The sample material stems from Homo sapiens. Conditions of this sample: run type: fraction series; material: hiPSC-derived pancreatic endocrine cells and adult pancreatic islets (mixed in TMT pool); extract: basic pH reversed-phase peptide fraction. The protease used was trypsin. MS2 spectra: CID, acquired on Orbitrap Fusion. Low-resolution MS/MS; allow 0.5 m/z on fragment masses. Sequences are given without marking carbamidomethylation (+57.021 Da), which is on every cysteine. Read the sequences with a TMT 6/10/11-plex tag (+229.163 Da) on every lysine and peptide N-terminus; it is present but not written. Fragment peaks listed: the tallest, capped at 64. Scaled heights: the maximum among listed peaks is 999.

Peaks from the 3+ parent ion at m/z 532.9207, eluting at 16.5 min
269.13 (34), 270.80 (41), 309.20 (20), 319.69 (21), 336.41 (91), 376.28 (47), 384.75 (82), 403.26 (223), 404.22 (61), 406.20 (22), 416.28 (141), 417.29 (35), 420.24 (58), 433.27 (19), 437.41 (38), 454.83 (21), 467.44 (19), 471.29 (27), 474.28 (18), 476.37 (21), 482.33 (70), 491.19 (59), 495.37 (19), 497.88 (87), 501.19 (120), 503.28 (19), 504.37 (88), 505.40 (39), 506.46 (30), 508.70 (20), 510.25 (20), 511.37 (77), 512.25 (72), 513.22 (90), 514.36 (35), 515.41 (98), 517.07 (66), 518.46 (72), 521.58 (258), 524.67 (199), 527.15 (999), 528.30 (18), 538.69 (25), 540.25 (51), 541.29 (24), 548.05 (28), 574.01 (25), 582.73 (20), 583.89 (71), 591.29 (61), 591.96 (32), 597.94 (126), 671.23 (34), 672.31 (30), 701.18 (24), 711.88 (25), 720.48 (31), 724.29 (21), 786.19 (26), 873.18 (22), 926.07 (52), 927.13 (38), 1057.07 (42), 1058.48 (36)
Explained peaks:
* 403.26 = y3 +PMR
* 540.25 = y4 +H
* 671.23 = y5 +M
* 336.41 = y5++
* 786.19 = y6 +D
* 591.29 = y10++
* 416.28 = b2 +GE
* 513.22 = b3 +P
* 724.29 = b5 +PN
* 597.94 = b9++
* 711.88 = b11++ +PM
* 384.75 = y6-H2O++
* 527.15 = p-H2O+++
* 404.22 = y3 M+1
* 417.29 = b2 M+1
* 514.36 = b3 M+1
* 541.29 = y4 M+1
Interpretation: GEPPNSDMHPMR
Confidence: 0.99
Mods: only the fixed ones; Molecular formula: C63[13C]4H106N19[15N]O21S2; Precursor error: +1.0 ppm; Backbone bonds with an ion: 8 of 11; Source protein: Serine/threonine-protein kinase 26 (STK26, Q9P289); Position in protein: 215-226; Taxon: Homo sapiens; Observed mass: 1595.740 Da